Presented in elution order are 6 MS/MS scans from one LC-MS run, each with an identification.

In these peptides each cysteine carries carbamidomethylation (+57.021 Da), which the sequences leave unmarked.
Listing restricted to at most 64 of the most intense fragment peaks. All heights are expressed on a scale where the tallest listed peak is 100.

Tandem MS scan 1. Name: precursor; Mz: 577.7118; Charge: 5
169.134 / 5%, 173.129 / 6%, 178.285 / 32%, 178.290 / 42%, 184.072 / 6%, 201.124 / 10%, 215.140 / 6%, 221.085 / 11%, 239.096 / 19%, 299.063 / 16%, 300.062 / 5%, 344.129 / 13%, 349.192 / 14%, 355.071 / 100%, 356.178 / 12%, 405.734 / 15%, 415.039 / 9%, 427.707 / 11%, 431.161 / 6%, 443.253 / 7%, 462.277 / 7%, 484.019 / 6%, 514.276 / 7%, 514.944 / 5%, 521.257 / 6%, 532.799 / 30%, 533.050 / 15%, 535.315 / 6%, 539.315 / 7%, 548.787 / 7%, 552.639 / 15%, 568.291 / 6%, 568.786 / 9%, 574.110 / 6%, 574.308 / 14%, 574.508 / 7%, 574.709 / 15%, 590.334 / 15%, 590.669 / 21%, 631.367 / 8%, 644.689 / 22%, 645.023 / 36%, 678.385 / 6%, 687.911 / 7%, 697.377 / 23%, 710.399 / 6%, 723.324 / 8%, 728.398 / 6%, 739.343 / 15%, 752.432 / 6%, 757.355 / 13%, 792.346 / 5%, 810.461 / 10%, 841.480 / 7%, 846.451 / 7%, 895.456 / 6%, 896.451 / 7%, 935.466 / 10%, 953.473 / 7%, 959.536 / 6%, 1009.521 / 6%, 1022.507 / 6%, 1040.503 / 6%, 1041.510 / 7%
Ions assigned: [(697.38, "y7"), (349.19, "y7²⁺"), (810.46, "y8 +L"), (405.73, "y8²⁺"), (462.28, "y9²⁺ +L"), (539.32, "y11²⁺ +PG"), (514.94, "y15³⁺"), (552.64, "y16³⁺ +I"), (590.33, "y17³⁺ +L"), (644.69, "y18³⁺ +Y"), (757.36, "b6"), (427.71, "b7²⁺ +P"), (953.47, "b8 +V"), (739.34, "b6-H2O"), (935.47, "b8-H2O"), (895.46, "b15-H2O²⁺"), (574.11, "parent-H2O⁵⁺"), (574.31, "parent-NH3⁵⁺"), (574.51, "parent-NH3⁵⁺ M+1"), (574.71, "parent-NH3⁵⁺ M+2"), (590.67, "y17³⁺ M+1"), (645.02, "y18³⁺ M+1")]
Likeliest peptide: EYVHDIPVYLIVHDNPGLLGSGAHLR
Confidence: 90%
Chemical formula: C132H202N36O37 | Theoretical neutral mass: 2883.5032 Da | Species: Escherichia coli

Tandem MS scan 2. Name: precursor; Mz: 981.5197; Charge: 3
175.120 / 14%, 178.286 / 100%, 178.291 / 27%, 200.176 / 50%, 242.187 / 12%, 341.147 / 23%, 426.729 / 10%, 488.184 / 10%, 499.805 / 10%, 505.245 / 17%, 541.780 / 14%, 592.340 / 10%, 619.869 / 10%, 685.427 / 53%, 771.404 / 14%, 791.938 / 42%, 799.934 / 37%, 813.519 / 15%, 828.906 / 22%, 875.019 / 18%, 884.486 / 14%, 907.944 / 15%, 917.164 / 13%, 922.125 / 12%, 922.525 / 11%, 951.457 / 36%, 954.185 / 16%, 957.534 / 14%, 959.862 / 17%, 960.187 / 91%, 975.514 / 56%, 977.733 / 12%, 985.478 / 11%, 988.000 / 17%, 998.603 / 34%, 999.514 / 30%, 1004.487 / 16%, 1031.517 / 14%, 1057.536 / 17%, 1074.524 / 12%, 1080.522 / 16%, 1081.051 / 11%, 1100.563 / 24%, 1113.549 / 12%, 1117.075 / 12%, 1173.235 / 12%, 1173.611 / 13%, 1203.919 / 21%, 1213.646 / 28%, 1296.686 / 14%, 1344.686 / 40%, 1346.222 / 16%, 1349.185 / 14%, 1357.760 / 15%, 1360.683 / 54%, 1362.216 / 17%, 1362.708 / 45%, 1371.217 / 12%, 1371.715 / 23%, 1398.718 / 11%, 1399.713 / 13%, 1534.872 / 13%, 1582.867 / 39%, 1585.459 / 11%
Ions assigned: [(685.43, "y7"), (813.52, "y8 +K"), (998.60, "y10 +NA"), (499.81, "y10²⁺"), (1357.76, "y13 +DMI"), (1582.87, "y15 +PQ"), (791.94, "y15²⁺"), (771.40, "b7"), (884.49, "b8 +L"), (999.51, "b9 +D"), (1100.56, "b10 +T"), (1213.65, "b11 +L"), (1360.68, "b12 +M[Oxidation]"), (1349.19, "b25²⁺"), (1398.72, "b26²⁺ +V"), (541.78, "b10-H2O²⁺"), (1296.69, "b12-CH4SO"), (960.19, "parent-CH4SO³⁺"), (975.51, "parent-H2O³⁺"), (341.15, "PQD internal"), (488.18, "M[Oxidation]PQD internal")]
Likeliest peptide: ERLSLGDLDTLM[Oxidation]PQDMINAKPISAAVK
Confidence: 90%
Chemical formula: C126H216N34O42S2 | Theoretical neutral mass: 2941.5253 Da | Species: Escherichia coli

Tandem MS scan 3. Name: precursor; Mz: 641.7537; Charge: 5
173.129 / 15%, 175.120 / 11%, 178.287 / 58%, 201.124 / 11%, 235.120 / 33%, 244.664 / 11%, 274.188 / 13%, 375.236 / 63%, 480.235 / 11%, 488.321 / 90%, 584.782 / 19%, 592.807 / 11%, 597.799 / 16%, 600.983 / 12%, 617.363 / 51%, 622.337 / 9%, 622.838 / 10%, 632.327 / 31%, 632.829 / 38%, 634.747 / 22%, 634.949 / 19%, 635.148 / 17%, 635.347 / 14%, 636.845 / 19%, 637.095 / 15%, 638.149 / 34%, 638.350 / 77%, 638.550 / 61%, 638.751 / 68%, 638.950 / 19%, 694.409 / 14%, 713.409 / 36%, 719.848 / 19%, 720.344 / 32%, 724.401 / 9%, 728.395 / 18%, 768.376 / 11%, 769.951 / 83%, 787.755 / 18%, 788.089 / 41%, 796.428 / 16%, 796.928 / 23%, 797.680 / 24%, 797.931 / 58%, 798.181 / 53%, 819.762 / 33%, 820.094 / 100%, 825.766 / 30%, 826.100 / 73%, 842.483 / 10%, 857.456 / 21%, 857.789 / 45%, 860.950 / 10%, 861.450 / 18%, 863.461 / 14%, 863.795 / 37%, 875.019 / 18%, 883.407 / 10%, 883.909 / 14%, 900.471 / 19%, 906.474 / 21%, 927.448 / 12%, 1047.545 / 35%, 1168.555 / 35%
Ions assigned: [(175.12, "y1 +R"), (274.19, "y2 +V"), (375.24, "y3 +T"), (488.32, "y4 +L"), (244.66, "y4²⁺"), (617.36, "y5 +E"), (713.41, "y12²⁺"), (769.95, "y13²⁺ +L"), (875.02, "y15²⁺ +PI"), (825.77, "b21³⁺"), (863.46, "b22³⁺ +L"), (906.47, "b23³⁺ +E"), (1047.55, "b9-H2O"), (719.85, "b12-H2O²⁺"), (720.34, "b12-NH3²⁺"), (768.38, "b13-H2O²⁺"), (638.15, "parent-H2O⁵⁺"), (638.35, "parent-NH3⁵⁺"), (638.55, "parent-NH3⁵⁺ M+1"), (638.75, "parent-NH3⁵⁺ M+2"), (638.95, "parent-NH3⁵⁺ M+3"), (826.10, "b21³⁺ M+1"), (863.80, "b22³⁺ M+1")]
Likeliest peptide: QPEVKEEKPEFDPILLRPVDDLELTVR
Confidence: 90%
Chemical formula: C144H234N36O46 | Theoretical neutral mass: 3203.7078 Da | Species: Escherichia coli

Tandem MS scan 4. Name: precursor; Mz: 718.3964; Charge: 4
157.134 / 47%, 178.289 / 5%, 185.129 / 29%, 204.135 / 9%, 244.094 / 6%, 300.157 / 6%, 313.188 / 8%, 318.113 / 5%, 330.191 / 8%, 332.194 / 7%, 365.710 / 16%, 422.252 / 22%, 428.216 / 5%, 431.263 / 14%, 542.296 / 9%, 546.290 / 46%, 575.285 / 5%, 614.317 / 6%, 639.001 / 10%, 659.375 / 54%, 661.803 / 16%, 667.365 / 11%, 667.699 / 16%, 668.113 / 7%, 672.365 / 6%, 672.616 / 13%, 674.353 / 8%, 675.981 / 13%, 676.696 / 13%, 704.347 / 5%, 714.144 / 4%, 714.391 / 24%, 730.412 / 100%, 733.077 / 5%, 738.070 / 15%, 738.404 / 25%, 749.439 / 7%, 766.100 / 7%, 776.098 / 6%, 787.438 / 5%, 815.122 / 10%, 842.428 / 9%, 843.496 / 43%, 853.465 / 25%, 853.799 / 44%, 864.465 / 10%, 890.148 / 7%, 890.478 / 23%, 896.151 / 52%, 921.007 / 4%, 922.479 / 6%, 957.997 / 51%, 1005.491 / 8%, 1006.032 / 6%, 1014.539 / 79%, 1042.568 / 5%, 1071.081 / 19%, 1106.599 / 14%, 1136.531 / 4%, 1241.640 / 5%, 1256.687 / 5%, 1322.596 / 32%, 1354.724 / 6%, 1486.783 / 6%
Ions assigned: [(204.14, "y2 +GK"), (332.19, "y3 +Q"), (431.26, "y4 +V"), (546.29, "y5 +D"), (659.38, "y6 +L"), (330.19, "y6²⁺"), (730.41, "y7 +A"), (365.71, "y7²⁺"), (843.50, "y8 +I"), (422.25, "y8²⁺"), (1256.69, "y12"), (749.44, "y14²⁺ +LK"), (864.47, "y16²⁺ +DD"), (921.01, "y17²⁺ +I"), (1042.57, "y19²⁺ +DK"), (733.08, "y20³⁺ +I"), (766.10, "y21³⁺ +V"), (815.12, "y22³⁺ +F"), (853.47, "y23³⁺ +D"), (896.15, "y24³⁺ +Q"), (672.37, "y24⁴⁺"), (185.13, "b2 +AL"), (313.19, "b3 +Q"), (428.22, "b4 +D"), (575.29, "b5 +F"), (674.35, "b6 +V"), (787.44, "b7 +I"), (1486.78, "b13"), (958.00, "b17²⁺"), (639.00, "b17³⁺"), (1014.54, "b18²⁺ +I"), (676.70, "b18³⁺"), (1071.08, "b19²⁺ +I"), (714.39, "b19³⁺"), (1106.60, "b20²⁺ +A"), (738.07, "b20³⁺"), (1241.64, "b11-NH3"), (1006.03, "b18-NH3²⁺"), (157.13, "a2"), (714.14, "parent-NH3⁴⁺"), (244.09, "QD internal"), (300.16, "ALD internal"), (672.62, "y24⁴⁺ M+1"), (738.40, "b20³⁺ M+1"), (853.80, "y23³⁺ M+1")]
Likeliest peptide: ALQDFVIDKIDDLKGQDIIALDVQGK
Confidence: 99%
Chemical formula: C128H212N32O42 | Theoretical neutral mass: 2869.5437 Da | Species: Escherichia coli

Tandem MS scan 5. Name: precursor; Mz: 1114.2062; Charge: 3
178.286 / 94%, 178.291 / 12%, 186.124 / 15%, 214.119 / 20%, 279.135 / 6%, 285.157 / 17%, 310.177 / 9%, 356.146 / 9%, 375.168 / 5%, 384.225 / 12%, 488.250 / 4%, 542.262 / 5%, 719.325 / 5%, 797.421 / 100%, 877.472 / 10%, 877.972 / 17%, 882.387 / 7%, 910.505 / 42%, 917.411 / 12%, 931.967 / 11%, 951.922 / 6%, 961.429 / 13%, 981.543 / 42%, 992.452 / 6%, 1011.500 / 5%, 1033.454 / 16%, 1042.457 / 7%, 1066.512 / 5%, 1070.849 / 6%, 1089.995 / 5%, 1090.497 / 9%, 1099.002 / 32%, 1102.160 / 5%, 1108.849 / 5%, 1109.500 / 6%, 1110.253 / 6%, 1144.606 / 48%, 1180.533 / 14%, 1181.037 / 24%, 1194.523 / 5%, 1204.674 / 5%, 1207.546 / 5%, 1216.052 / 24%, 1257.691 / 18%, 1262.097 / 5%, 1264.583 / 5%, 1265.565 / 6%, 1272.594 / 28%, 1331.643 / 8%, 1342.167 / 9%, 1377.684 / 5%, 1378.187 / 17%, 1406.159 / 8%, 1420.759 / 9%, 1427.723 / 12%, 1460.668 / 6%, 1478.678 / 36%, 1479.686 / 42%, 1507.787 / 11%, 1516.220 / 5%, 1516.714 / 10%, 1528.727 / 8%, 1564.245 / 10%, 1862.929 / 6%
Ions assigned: [(310.18, "y2 +YK"), (797.42, "y6"), (910.51, "y7 +L"), (981.54, "y8 +A"), (1144.61, "y9 +Y"), (1257.69, "y10 +L"), (1420.76, "y11 +Y"), (1507.79, "y12 +S"), (1862.93, "y15 +PEE"), (931.97, "y15²⁺"), (1262.10, "y20²⁺"), (1528.73, "y25²⁺"), (1564.25, "y26²⁺ +A"), (214.12, "b2 +NV"), (285.16, "b3 +A"), (384.23, "b4 +V"), (1331.64, "b12"), (1478.68, "b13 +M[Oxidation]"), (917.41, "b16²⁺ +PEE"), (1042.46, "b18²⁺ +SY"), (1099.00, "b19²⁺ +L"), (1180.53, "b20²⁺ +Y"), (1216.05, "b21²⁺ +A"), (1272.59, "b22²⁺ +L"), (1516.22, "b26²⁺"), (1460.67, "b13-H2O"), (951.92, "b17-H2O²⁺"), (1033.45, "b18-H2O²⁺"), (1090.00, "b19-H2O²⁺"), (1090.50, "b19-NH3²⁺"), (1207.55, "b21-NH3²⁺"), (186.12, "a2"), (356.15, "PEE internal"), (375.17, "PYN internal"), (488.25, "LPYN internal"), (719.33, "PEESYL internal"), (1181.04, "b20²⁺ M+1"), (1479.69, "b13 M+1"), (1516.71, "b26²⁺ M+1")]
Likeliest peptide: NVAVFDTAFHQTM[Oxidation]PEESYLYALPYNLYK
Confidence: 99%
Chemical formula: C156H222N34O46S | Theoretical neutral mass: 3339.5798 Da | Species: Escherichia coli

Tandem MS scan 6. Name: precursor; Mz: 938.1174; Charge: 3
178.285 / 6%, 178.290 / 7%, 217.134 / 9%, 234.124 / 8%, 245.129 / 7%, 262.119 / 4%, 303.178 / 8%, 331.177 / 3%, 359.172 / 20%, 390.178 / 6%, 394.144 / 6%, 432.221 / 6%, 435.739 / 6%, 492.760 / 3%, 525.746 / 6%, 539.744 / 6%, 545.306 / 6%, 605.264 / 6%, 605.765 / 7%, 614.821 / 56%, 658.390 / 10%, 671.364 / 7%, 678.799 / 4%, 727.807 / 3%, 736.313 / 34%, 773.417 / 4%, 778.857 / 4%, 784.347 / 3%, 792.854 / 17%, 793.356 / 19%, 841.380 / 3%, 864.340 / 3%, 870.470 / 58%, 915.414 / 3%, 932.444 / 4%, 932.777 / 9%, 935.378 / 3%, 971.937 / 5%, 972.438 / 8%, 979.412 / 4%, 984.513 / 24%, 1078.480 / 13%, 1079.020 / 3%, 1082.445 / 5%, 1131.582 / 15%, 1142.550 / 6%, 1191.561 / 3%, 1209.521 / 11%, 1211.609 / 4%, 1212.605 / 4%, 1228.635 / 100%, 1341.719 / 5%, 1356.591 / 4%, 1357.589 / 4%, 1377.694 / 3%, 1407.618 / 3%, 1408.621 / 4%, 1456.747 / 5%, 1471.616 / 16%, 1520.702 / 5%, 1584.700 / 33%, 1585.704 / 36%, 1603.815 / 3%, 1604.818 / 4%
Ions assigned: [(303.18, "y2 +QR"), (432.22, "y3 +E"), (545.31, "y4 +L"), (658.39, "y5 +L"), (773.42, "y6 +D"), (870.47, "y7 +P"), (435.74, "y7²⁺"), (984.51, "y8 +N"), (492.76, "y8²⁺"), (1131.58, "y9 +F"), (1228.64, "y10 +P"), (614.82, "y10²⁺"), (1341.72, "y11 +L"), (671.36, "y11²⁺"), (1456.75, "y12 +D"), (1603.82, "y13 +F"), (262.12, "b2 +NF"), (390.18, "b3 +Q"), (979.41, "b8"), (1078.48, "b9 +V"), (539.74, "b9²⁺"), (1209.52, "b10 +M"), (605.26, "b10²⁺"), (1356.59, "b11 +F"), (678.80, "b11²⁺"), (1471.62, "b12 +D"), (736.31, "b12²⁺"), (1584.70, "b13 +L"), (792.85, "b13²⁺"), (841.38, "b14²⁺ +P"), (971.94, "b16²⁺ +FN"), (1211.61, "y10-NH3"), (915.41, "b8-CH4SO"), (1407.62, "b12-CH4SO"), (1520.70, "b13-CH4SO"), (784.35, "b13-NH3²⁺"), (234.12, "a2"), (932.44, "parent-NH3³⁺"), (217.13, "PF-CO internal"), (245.13, "PF internal"), (359.17, "PFN internal"), (394.14, "MFD internal"), (605.77, "b10²⁺ M+1"), (793.36, "b13²⁺ M+1"), (932.78, "parent-NH3³⁺ M+1"), (972.44, "b16²⁺ M+1"), (1212.61, "y10-NH3 M+1"), (1357.59, "b11 M+1"), (1408.62, "b12-CH4SO M+1"), (1585.70, "b13 M+1"), (1604.82, "y13 M+1")]
Likeliest peptide: NFQFASHM[Oxidation]VMFDLPFNPDLLEQR
Confidence: 99%
Chemical formula: C128H186N32O36S2 | Theoretical neutral mass: 2811.3149 Da | Species: Escherichia coli

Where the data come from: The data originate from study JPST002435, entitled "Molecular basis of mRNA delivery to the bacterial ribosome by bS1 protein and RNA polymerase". The sample was obtained from Escherichia coli. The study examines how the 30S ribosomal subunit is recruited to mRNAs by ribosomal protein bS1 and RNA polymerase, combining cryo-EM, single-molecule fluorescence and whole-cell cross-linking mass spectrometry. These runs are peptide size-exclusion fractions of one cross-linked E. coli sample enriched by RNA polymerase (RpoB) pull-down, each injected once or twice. Recorded for this sample: fraction: peptide SEC fraction 6. Proteolysis was carried out with trypsin. Acquired on Orbitrap Fusion Lumos with HCD.